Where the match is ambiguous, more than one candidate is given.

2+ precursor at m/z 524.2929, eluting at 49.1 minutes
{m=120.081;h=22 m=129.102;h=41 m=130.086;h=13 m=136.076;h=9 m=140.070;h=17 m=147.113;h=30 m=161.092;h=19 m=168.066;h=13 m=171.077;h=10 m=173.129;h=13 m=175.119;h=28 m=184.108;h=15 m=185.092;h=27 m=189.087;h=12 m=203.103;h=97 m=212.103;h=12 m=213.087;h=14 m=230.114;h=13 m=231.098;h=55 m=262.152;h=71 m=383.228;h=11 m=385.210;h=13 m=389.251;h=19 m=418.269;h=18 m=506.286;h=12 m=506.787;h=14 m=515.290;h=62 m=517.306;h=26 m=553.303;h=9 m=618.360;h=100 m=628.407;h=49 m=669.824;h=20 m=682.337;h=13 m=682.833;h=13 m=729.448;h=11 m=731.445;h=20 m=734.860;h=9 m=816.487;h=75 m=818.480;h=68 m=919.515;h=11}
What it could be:
1) QTSITQTIR	0.99
PTMs: none
Monoisotopic mass: 1046.5720 Da
Intensity explained: 34%
Backbone bonds with an ion: 7 of 8
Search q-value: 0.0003
Organism: Homo sapiens
Order not fixed by the main ion series: T7-I8
Peak labels: 618.36 is y5 | 818.48 is y7 | 515.29 is prec-H2O(2+) | 175.12 is y1 | 517.31 is y4 | 731.45 is y6 | 389.25 is y3 | 213.09 is b2-NH3 | 230.11 is b2 | 212.10 is b2-H2O | 919.52 is y8

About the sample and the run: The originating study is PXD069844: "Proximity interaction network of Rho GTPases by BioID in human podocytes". Species of origin: Homo sapiens. The digest was prepared with trypsin. The instrument was Orbitrap Fusion.